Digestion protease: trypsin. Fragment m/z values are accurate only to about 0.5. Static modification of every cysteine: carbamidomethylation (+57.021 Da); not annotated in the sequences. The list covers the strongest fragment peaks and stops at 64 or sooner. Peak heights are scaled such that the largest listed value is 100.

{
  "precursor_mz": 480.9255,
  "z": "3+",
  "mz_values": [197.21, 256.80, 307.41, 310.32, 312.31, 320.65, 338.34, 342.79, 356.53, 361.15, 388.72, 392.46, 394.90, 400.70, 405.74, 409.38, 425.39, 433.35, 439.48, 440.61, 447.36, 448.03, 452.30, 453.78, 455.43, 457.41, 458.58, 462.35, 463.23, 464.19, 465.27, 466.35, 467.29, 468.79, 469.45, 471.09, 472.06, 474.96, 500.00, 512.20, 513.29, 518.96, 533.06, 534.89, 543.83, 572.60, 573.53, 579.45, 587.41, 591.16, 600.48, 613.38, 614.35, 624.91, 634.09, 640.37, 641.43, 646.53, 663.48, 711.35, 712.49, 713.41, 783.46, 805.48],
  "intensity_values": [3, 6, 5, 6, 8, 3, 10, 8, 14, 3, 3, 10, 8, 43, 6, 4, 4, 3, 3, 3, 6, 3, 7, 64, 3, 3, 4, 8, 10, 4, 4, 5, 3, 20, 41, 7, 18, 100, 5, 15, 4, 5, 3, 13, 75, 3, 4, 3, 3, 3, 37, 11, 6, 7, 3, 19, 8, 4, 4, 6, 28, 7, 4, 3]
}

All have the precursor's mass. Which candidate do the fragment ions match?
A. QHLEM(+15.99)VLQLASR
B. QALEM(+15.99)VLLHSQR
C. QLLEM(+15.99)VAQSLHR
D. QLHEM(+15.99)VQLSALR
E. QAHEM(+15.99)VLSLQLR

QLLEM(+15.99)VAQSLHR, option C. Ion matches (b and y): 2 for A, 4 for B, 12 for C, 3 for D and 7 for E.

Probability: 0.99
Assignments: y2 (312.31); y3 (425.39); y4 (512.20); y5 (640.37); y6 (711.35); y6^2 (356.53); y9^2 (543.83); y10^2 (600.48); y10^3 (400.70); y9-H2O^2 (534.89); b3-NH3 (338.34); b5-H2O (613.38); b6-H2O (712.49); b7-H2O^2 (392.46); y10-H2O^3 or y10-NH3^3 (394.90); precursor-H2O^3 (474.96); y4+i (513.29); y5+i (641.43); b6-H2O+i (713.41)